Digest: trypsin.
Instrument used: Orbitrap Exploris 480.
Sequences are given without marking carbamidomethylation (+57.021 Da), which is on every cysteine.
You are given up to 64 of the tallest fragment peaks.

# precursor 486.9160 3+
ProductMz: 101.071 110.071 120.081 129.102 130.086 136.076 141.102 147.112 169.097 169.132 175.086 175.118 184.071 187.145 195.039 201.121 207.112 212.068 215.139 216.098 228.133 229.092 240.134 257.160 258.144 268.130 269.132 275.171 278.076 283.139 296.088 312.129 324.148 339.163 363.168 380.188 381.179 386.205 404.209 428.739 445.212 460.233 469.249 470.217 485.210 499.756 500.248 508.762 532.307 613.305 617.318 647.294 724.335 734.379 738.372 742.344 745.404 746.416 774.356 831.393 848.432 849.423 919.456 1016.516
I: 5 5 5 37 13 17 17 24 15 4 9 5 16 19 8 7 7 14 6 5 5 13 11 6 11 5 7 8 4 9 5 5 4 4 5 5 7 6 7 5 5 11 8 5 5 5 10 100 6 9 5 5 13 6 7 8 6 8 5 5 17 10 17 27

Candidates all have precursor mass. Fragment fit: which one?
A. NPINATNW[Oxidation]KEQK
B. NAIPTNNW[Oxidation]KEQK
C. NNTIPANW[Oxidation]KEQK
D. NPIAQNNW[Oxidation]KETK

The answer is C. The b and y ions that match come to 6 for A, 6 for B, 11 for C and 1 for D.

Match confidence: fairly confident, 90%
What each peak is: 101.071 -> imm Q | 129.102 -> y1-H2O | 130.086 -> y1-NH3 | 141.102 -> int PA-CO | 147.112 -> y1 | 169.097 -> int PA | 187.145 -> int TI-CO | 212.068 -> b2-NH3 | 215.139 -> int TI | 216.098 -> int NT | 229.092 -> b2 | 257.160 -> y2-H2O | 258.144 -> y2-NH3 | 275.171 -> y2 | 283.139 -> int PAN | 312.129 -> b3-H2O | 386.205 -> y3-H2O | 404.209 -> y3 | 460.233 -> y7 2+ | 485.210 -> int PANW[Oxidation] | 499.756 -> y8-H2O 2+ | 500.248 -> y8-NH3 2+ | 508.762 -> y8 2+ | 532.307 -> y4 | 613.305 -> int PANW[Oxidation]K | 734.379 -> y5 | 831.393 -> y6-NH3 | 848.432 -> y6 | 919.456 -> y7 | 1016.516 -> y8